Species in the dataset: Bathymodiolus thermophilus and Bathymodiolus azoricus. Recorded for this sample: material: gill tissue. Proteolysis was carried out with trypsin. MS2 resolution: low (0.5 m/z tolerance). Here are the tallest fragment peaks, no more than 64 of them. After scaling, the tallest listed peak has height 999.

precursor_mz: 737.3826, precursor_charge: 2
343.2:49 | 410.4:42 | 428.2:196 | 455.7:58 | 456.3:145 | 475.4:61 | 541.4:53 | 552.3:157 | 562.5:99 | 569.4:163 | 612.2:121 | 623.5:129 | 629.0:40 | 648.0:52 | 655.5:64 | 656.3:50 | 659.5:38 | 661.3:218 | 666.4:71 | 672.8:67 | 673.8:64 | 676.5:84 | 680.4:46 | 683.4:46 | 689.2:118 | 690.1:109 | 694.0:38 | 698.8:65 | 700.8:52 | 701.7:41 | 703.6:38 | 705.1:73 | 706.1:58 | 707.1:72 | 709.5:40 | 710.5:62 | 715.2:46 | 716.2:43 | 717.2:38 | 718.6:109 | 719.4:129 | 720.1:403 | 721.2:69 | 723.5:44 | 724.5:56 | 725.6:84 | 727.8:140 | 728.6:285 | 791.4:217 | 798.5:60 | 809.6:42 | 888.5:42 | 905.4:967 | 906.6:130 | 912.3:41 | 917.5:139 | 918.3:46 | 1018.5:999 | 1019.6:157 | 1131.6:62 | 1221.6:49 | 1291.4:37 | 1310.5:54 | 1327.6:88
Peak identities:
* 343.2 = b3
* 428.2 = a4
* 456.3 = b4
* 475.4 = y5
* 541.4 = a5
* 552.3 = b5-NH3
* 562.5 = y6
* 569.4 = b5
* 623.5 = y12(2+)
* 655.5 = a6
* 659.5 = y7-NH3
* 666.4 = b6-NH3
* 676.5 = y7
* 683.4 = b6
* 728.6 = p-H2O(2+)
* 791.4 = y8
* 798.5 = b7
* 888.5 = y9-NH3
* 905.4 = y9
* 906.6 = y9 isotope
* 912.3 = b8
* 1018.5 = y10
* 1019.6 = y10 isotope
* 1131.6 = y11
* 1310.5 = b13-NH3
* 1327.6 = b13
Best match: LDNIINDNSGSLAK
Probability: 99%
Close rivals: -
PTMs: none | Chemical formula: C61H104N18O24 | Calculated monoisotopic mass: 1472.7471 Da | Precursor mass error: +2.4 ppm | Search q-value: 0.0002 | Measured neutral mass: 1472.751 Da | Stretches of unproven order: L1-D2, G10-A13